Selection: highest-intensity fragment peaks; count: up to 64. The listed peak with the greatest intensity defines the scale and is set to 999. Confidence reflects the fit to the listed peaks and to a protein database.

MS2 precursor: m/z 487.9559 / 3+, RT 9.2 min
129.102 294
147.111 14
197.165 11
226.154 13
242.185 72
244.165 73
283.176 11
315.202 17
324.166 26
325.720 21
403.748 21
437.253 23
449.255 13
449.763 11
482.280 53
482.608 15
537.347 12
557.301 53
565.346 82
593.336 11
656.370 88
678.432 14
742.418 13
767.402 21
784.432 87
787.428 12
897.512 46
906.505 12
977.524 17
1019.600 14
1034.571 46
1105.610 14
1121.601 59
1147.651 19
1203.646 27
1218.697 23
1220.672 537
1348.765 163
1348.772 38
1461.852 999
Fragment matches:
147.11 y1 +K
244.17 y2 +P
315.20 y3 +A
557.30 y5 +NQ
656.37 y6 +V
784.43 y7 +Q
897.51 y8 +I
449.26 y8++
1034.57 y9 +H
1121.60 y10 +S
1220.67 y11 +V
1348.77 y12 +K
242.19 b2 +LK
565.35 b5 +VSH
283.18 b5++
678.43 b6 +I
403.75 b7++ +Q
1019.60 b9 +VN
1147.65 b10 +Q
1218.70 b11 +A
129.10 y1-H2O
226.15 y2-H2O
767.40 y7-NH3
1203.65 y11-NH3
537.35 a5
482.28 parent-NH3+++
1461.85 parent
324.17 internal VSH
437.25 internal VSHI
Possible sequences:
* LKVSHIQVNQAPK - 99%
Chemical formula: C65H112N20O18
Calculated mass: 1460.8463 Da
Error: -0.3 ppm
Bonds covered: 12 of 12
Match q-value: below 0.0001

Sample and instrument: Sample details: organism: Schwanniomyces etchellsii; strain: CECT 11406; material: yeast cells. Digestion was done with trypsin. The data come from TripleTOF 6600+.